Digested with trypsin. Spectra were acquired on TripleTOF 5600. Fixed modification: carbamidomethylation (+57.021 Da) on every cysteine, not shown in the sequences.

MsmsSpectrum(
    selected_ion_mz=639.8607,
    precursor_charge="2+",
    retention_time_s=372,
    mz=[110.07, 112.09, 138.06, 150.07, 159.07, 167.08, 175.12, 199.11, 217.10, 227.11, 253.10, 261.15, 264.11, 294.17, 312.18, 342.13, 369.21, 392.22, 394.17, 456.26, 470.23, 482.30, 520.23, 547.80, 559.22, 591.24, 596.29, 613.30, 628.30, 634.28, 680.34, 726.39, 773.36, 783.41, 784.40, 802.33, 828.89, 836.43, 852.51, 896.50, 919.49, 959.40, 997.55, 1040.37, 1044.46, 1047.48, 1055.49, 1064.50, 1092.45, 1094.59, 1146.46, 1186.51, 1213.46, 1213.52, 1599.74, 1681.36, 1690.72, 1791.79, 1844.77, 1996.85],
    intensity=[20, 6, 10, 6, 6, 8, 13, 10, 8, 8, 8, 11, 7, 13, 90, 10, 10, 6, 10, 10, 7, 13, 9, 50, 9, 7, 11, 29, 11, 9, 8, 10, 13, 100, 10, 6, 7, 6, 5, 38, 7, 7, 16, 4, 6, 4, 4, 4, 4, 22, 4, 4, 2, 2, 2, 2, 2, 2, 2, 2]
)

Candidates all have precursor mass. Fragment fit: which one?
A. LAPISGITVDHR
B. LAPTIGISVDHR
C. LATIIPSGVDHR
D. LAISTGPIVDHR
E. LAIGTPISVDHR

B = LAPTIGISVDHR.

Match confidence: 99%
Peak assignments:
y1 175.12
y2 312.18
y5 613.30
y6 726.39
y7 783.41
y8 896.50
y9 997.55
y10 1094.59
y10^2+ 547.80
b9 852.51
int. PTIGI 482.30
immonium H 110.07
immonium R-NH3 112.09